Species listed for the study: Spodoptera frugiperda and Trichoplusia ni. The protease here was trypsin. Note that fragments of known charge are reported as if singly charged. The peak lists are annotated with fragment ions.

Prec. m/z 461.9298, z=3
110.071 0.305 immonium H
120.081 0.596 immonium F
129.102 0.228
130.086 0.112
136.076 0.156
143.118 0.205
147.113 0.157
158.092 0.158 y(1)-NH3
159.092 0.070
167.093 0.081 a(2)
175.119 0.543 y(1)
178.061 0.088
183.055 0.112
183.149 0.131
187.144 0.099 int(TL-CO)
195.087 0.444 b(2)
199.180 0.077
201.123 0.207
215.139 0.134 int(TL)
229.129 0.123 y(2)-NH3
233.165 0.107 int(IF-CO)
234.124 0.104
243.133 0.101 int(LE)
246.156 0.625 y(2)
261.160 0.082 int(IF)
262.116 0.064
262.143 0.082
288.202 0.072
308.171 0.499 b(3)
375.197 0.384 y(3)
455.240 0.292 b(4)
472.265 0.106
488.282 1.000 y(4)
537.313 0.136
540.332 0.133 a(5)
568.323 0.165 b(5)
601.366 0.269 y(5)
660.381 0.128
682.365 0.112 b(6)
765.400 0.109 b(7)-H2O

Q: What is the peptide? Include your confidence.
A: GHIFLNTLLEAR
Match confidence: 99%
Other possibilities: none in contention

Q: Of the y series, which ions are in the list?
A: y1, y2, y3, y4 and y5.

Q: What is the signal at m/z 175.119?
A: You are looking at y(1) at m/z 175.119, which corresponds to the last residue (R), charge 1+.